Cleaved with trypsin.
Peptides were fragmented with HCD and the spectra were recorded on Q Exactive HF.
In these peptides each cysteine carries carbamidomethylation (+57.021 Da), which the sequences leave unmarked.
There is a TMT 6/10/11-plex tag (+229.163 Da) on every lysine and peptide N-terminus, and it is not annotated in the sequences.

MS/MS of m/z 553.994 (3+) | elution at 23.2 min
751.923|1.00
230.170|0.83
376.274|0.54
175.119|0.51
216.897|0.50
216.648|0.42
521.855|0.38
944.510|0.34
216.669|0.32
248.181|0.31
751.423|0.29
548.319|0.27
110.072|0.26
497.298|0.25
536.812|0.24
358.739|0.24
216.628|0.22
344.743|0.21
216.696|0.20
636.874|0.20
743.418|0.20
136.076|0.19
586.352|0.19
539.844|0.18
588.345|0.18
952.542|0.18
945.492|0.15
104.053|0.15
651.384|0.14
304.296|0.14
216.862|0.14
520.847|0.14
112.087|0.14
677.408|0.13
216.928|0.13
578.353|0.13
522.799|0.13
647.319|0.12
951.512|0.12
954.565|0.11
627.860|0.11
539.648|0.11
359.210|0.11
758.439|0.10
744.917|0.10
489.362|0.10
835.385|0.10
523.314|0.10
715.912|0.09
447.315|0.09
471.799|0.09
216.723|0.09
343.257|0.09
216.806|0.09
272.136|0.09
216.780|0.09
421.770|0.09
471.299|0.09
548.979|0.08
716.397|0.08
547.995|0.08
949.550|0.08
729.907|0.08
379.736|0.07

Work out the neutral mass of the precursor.
M = (m/z − 1.00728) × 3 = 1658.960 Da.

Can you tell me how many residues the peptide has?
It has 10 residues.

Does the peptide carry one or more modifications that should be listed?
No.

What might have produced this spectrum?
EKPQMVTVNR (confident, 99%)

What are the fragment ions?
{"imm M": 104.053, "imm R-NH3": 112.087, "y_1+": 175.119, "tag ion": 230.170, "y_2-NH3+": 272.136, "b_2++": 358.739, "b_1+": 359.210, "b_4++": 471.299, "b_4++ isotope": 471.799, "b_5++": 536.812, "precursor-H2O+++": 547.995, "precursor-NH3+++": 548.319, "b_6++": 586.352, "y_5+": 588.345, "b_7-H2O++": 627.860, "b_7++": 636.874, "y_9++": 651.384, "b_8-H2O++": 677.408, "b_9++": 743.418, "y_8+": 944.510}

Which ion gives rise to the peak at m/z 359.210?
The signal at m/z 359.210 corresponds to b_1+, namely the first residue (E), charge 1+.

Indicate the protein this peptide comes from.
Cell division cycle and apoptosis regulator protein 1 (Ccar1, D4A2P1), residues 920 to 929; the same sequence is also encoded elsewhere (other genes: 1).

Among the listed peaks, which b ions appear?
b1, b2, b4, b5, b6, b7 and b9.